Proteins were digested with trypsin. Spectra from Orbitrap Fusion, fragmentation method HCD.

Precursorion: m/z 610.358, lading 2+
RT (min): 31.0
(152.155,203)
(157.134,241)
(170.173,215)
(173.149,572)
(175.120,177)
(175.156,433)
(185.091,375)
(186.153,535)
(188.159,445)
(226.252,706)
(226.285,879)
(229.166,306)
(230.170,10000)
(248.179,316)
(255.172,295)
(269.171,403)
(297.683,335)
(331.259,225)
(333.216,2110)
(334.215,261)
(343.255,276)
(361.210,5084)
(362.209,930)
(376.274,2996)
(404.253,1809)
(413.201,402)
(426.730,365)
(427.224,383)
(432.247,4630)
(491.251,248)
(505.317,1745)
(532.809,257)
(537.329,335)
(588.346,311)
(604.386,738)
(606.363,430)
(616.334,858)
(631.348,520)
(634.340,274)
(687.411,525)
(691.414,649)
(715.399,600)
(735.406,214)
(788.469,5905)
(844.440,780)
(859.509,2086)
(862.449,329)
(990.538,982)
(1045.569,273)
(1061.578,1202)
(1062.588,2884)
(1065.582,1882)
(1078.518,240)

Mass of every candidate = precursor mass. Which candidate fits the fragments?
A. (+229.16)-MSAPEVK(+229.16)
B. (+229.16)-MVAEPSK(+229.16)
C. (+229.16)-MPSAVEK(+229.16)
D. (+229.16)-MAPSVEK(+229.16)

The answer is D, (+229.16)-MAPSVEK(+229.16). Matched b and y fragment ions: 6 for A, 4 for B, 8 for C and 11 for D.

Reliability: confident
Marked peaks:
230.170 tag ion
788.469 y5
361.210 b1
432.247 b2
376.274 y1
333.216 a1
859.509 y6
404.253 a2
505.317 y2
616.334 b4
844.440 b6
604.386 y3
691.414 y4
715.399 b5
413.201 int. PSVE
185.091 int. PS